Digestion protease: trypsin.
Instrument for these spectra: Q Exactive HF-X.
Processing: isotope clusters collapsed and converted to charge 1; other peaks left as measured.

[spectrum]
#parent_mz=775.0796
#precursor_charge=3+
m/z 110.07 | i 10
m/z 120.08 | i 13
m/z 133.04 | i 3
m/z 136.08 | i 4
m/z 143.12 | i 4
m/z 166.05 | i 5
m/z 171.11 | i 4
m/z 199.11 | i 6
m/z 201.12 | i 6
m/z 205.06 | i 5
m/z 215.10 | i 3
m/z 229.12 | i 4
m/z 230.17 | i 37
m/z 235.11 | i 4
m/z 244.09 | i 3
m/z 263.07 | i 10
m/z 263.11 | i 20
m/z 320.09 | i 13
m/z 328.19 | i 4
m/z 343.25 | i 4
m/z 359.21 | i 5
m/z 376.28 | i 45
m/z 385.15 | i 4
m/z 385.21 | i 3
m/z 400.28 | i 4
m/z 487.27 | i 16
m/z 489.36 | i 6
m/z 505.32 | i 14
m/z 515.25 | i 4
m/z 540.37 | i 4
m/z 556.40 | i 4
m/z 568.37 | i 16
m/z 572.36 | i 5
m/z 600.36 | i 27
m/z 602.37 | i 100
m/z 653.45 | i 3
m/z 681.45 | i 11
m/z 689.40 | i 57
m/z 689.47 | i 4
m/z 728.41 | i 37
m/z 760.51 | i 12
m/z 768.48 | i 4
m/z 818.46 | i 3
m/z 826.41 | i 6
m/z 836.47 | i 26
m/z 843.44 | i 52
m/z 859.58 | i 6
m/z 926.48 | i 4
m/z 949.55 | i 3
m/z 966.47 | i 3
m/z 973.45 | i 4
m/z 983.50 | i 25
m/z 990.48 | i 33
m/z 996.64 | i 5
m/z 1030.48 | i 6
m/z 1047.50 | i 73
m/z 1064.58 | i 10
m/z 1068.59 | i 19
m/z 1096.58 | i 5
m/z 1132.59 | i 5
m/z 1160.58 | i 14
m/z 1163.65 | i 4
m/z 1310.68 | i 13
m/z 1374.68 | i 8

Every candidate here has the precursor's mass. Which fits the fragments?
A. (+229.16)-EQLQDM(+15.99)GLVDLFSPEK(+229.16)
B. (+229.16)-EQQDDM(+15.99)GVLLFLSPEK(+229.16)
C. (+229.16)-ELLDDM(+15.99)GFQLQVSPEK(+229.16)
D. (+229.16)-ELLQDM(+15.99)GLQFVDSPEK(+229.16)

Answer: A, (+229.16)-EQLQDM(+15.99)GLVDLFSPEK(+229.16).

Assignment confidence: firm, 99%
Fragment annotation: 120.08 -> F immonium | 143.12 -> internal GL-CO | 171.11 -> internal GL | 201.12 -> internal DL-CO | 205.06 -> internal M(+15.99)G | 215.10 -> internal VD | 229.12 -> internal DL | 230.17 -> tag ion | 235.11 -> internal FS | 244.09 -> internal QD | 263.07 -> internal DM(+15.99) | 320.09 -> internal DM(+15.99)G | 328.19 -> internal LVD | 359.21 -> b1 | 376.28 -> y1 | 385.21 -> internal GLVD | 487.27 -> b2 | 505.32 -> y2 | 572.36 -> a3 | 600.36 -> b3 | 602.37 -> y3 | 689.40 -> y4 | 728.41 -> b4 | 818.46 -> y5-H2O | 826.41 -> b5-NH3 | 836.47 -> y5 | 843.44 -> b5 | 926.48 -> b6-CH4SO | 949.55 -> y6 | 973.45 -> b6-NH3 | 983.50 -> b7-CH4SO | 990.48 -> b6 | 1030.48 -> b7-NH3 | 1047.50 -> b7 | 1064.58 -> y7 | 1096.58 -> b8-CH4SO | 1132.59 -> a8 | 1160.58 -> b8 | 1163.65 -> y8 | 1310.68 -> b10-CH4SO | 1374.68 -> b10